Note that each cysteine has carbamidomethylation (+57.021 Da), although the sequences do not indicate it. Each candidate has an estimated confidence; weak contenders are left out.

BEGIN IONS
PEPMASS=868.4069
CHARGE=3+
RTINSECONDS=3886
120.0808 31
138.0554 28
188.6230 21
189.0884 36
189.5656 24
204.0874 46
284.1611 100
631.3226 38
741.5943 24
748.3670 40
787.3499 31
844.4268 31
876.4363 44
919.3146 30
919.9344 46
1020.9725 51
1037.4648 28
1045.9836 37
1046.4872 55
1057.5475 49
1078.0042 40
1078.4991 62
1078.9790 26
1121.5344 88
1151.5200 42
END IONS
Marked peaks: imm(F) at 120.0808, b2 at 189.0884, b3-18 at 284.1611, internal PQSW[Trp->Kynurenin]K at 631.3226, y6 at 748.3670, y14-64^2 at 844.4268, y14^2 at 876.4363, y15^2 at 919.9344, y17^2 at 1020.9725, y18^2 at 1078.0042, y18^2 iso1 at 1078.4991, y9 at 1121.5344, y19^2 at 1151.5200
Candidates:
- STLFNSDSPQSW[Trp->Kynurenin]KPFEPIDTM[Oxidation]R | unlikely, 35%
- another sequence or form | likely, 65%

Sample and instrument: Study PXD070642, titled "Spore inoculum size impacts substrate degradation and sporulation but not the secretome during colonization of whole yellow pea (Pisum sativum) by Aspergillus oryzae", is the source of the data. The study's record names Lathyrus oleraceus and Aspergillus oryzae RIB40. Sample details: material: aqueous extract of colonized pea; time: 7 days; medium: whole yellow pea (solid-state fermentation). The proteins were cleaved with trypsin. Instrument for these spectra: Orbitrap Exploris 480.